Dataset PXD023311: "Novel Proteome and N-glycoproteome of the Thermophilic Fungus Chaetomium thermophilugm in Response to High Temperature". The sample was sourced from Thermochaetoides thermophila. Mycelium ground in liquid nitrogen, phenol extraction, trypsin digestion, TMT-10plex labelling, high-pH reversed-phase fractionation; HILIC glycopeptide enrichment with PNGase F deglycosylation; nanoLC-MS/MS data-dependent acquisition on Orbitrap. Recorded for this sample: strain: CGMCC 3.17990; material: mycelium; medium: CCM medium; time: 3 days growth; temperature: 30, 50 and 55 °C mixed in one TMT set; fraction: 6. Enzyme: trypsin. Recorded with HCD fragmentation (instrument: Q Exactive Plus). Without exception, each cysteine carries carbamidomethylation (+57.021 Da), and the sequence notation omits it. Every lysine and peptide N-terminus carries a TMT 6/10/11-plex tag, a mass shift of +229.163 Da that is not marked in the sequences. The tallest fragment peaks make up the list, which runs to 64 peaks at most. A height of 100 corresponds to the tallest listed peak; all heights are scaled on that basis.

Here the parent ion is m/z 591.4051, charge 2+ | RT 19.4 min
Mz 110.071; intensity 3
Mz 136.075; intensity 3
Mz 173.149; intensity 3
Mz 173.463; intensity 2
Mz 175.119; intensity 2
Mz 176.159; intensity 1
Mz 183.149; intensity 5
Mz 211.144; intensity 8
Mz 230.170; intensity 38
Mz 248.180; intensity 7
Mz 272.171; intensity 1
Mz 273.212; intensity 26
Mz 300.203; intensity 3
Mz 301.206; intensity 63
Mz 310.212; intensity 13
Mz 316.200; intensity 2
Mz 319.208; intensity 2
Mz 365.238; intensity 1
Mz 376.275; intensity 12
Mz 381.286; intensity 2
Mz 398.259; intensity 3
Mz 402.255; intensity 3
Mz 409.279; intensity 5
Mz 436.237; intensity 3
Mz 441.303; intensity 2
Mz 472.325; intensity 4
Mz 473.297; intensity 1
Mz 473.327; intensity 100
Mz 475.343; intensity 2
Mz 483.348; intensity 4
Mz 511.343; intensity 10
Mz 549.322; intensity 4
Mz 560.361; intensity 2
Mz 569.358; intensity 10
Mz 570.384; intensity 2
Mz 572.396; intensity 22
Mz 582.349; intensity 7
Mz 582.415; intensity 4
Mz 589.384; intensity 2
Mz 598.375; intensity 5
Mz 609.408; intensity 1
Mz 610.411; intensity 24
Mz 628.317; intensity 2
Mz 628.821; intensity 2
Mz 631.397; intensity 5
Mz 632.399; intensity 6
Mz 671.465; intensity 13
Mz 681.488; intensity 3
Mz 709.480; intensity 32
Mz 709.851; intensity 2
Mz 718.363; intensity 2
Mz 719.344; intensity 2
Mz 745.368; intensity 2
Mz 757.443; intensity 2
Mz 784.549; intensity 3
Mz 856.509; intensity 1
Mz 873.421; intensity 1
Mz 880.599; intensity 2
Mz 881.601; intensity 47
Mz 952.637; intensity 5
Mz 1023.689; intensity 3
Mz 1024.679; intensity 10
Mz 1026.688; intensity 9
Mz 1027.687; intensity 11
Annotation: y1 376.275 | y2 473.327 | y3 572.396 | y4 671.465 | y5 784.549 | y6 881.601 | y6++ 441.303 | b1 301.206 | b2 398.259 | b3 511.343 | b4 610.411 | b5 709.480 | a1 273.212 | a3 483.348 | a4 582.415 | a5 681.488 | PI-CO internal 183.149 | PI internal 211.144 | PIV internal 310.212 | PIVV internal 409.279 | intact tag 230.170
Assignment: APIVVPK
Estimated confidence: 99%
PTMs: only the fixed ones | Explained intensity: 75% | Bonds covered: 6 of 6 | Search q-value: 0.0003 | Taxon: Chaetomium thermophilum | Measured neutral mass: 1180.796 Da